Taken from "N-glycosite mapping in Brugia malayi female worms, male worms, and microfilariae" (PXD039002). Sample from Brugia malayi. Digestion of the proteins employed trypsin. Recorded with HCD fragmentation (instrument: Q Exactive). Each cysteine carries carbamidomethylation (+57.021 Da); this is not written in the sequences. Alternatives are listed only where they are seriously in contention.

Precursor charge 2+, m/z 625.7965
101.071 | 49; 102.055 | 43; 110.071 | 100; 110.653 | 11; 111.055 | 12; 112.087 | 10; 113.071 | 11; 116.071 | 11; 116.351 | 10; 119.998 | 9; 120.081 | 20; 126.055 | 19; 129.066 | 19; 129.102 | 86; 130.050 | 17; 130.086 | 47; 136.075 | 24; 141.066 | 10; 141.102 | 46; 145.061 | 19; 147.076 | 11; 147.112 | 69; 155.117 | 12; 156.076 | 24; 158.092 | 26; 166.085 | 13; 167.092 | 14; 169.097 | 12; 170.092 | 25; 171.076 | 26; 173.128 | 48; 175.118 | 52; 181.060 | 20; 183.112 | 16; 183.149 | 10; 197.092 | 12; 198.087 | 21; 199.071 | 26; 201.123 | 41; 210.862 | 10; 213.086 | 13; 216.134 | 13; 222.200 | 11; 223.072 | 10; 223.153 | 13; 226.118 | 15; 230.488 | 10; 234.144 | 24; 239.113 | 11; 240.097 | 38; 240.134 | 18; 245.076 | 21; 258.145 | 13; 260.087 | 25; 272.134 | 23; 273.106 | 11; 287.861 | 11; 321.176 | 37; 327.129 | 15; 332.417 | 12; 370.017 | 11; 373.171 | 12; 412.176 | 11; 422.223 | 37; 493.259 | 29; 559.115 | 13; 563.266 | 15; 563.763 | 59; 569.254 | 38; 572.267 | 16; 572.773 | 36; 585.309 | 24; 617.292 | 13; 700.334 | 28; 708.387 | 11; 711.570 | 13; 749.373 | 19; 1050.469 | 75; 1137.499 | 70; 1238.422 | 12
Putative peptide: ISGDEQQATSSK
Match probability: 99%
Other contenders: nothing close
Mods: none; Molecular formula: C49H83N15O23; Calculated mass: 1249.5786 Da; Precursor mass error: -0.1 ppm; Matched intensity: 41%; From protein: BMA-SWSN-4 (bma-swsn-4, A0A0J9XVU3); Residues: 1319-1330; Neutral mass: 1249.578 Da; Order taken from the database: none
Identified fragments:
- y1, 147.112
- y2, 234.144
- y3, 321.176
- y4, 422.223
- y5, 493.259
- y7, 749.373
- y10, 1050.469
- y11, 1137.499
- y11^2+, 569.254
- b2, 201.123
- b3, 258.145
- b4, 373.171
- y1-18, 129.102
- y1-17, 130.086
- y2-18, 216.134
- b2-18, 183.112
- b3-18, 240.134
- a2, 173.128
- internal-SGD, 260.087
- Imm-Q, 101.071
- Imm-E, 102.055